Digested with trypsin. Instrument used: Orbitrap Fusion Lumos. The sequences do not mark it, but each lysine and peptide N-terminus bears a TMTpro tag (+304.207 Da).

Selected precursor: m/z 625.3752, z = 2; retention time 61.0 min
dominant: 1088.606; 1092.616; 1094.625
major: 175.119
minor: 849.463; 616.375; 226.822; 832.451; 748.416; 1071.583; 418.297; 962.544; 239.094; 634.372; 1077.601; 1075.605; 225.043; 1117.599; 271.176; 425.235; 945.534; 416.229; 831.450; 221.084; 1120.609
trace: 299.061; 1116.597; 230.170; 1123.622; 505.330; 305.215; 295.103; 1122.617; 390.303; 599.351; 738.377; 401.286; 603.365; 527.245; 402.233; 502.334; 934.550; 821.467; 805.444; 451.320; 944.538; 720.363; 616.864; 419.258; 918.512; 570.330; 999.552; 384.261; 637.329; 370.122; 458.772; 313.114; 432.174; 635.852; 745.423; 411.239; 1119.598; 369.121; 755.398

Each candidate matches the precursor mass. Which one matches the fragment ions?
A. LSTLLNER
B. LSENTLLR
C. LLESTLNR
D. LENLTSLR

Option B. b and y ions matched to peaks: 5 for A, 12 for B, 3 for C and 4 for D.

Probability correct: 99%
Ion assignments: 175.119 is y1+ | 271.176 is y2-NH3+ | 305.215 is intact tag | 384.261 is y3-NH3+ | 390.303 is a1+ | 401.286 is y3+ | 418.297 is b1+ | 432.174 is int. SENT | 502.334 is y4+ | 505.330 is b2+ | 599.351 is y5-NH3+ | 616.375 is y5+ | 616.864 is precursor-NH3++ | 634.372 is b3+ | 745.423 is y6+ | 748.416 is b4+ | 821.467 is a5+ | 831.450 is b5-H2O+ | 832.451 is y7+ | 849.463 is b5+ | 934.550 is a6+ | 944.538 is b6-H2O+ | 962.544 is b6+